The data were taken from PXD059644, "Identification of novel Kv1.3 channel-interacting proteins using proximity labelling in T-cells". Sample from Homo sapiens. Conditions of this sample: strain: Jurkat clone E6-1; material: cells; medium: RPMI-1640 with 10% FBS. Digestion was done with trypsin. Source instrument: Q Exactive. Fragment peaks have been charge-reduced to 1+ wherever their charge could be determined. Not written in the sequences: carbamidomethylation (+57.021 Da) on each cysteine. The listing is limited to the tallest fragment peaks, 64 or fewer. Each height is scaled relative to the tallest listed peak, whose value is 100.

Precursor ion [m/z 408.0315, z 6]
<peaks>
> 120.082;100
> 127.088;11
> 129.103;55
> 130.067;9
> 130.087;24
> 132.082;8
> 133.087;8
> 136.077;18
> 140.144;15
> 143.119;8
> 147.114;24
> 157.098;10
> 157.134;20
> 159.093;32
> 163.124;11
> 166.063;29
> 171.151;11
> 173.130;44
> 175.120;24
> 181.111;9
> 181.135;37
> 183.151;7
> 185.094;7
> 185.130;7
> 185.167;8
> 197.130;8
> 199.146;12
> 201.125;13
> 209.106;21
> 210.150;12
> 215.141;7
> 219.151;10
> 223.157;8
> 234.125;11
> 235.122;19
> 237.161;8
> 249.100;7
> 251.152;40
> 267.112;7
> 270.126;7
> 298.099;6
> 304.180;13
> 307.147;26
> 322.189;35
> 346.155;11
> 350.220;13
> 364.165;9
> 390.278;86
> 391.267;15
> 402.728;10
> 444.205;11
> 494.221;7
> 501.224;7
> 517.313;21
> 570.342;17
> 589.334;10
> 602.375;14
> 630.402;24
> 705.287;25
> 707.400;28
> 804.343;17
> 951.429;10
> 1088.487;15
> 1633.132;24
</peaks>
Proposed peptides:
- VIHALGQSWHPEHFVCTHCK (90%)
Molecular formula: C109H159N33O28S2; Precursor mass error: -0.8 ppm; Share of listed intensity explained: 34%; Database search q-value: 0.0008; Source protein: Leupaxin (LPXN, O60711); Residues: 163-182; Neutral mass: 2442.145 Da
Assignments:
y1+: 147.114
y2+: 307.147
y3+: 444.205
y5+: 705.287
y7+: 951.429
y8+: 1088.487
b3+: 350.220
y1-H2O+: 129.103
y1-NH3+: 130.087
a2+: 185.167
int IHA: 322.189
int HPE-H2O: 346.155
int HPE: 364.165
int HPEH: 501.224
imm(F): 120.082
imm(W): 159.093